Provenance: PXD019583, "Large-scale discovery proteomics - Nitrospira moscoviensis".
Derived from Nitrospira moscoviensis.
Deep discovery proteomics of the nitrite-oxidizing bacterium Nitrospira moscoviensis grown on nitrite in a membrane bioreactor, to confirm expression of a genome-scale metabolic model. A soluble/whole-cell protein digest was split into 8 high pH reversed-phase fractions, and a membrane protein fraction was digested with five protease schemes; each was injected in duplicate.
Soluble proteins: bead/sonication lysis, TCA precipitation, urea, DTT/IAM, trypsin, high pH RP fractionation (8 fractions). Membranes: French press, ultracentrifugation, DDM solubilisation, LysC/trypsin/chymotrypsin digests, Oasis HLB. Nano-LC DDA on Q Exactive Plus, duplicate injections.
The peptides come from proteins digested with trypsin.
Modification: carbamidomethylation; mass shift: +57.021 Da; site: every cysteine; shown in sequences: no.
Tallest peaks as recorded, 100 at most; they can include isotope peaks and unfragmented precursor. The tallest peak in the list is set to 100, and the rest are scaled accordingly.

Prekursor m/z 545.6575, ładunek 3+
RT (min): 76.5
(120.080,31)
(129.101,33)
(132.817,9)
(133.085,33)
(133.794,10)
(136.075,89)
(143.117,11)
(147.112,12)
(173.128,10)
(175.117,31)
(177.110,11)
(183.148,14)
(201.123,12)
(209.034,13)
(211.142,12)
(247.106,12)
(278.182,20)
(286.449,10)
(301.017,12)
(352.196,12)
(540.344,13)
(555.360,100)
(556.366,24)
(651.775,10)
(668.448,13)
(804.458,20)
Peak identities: 175.12 [y1 +R] | 555.36 [y5] | 278.18 [y5^2] | 668.45 [y6 +L] | 540.34 [b6] | 804.46 [b8 +YT] | 211.14 [b2-NH3] | 177.11 [b4-NH3^2] | 136.08 [immonium Y] | 556.37 [y5+i]
What it could be: {"KVAAGIYTYLPLGLR": "90%"}
Elemental formula: C78H127N19O19
Error: -3.0 ppm
Matched intensity: 58%
Bond coverage: 5 of 14
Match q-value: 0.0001
Protein match: Proline--tRNA ligase (proS, A0A0K2GAC6)
Precursor neutral mass: 1633.951 Da
Order not shown by the fragments: K1-I6, Y7-T8, P11-L14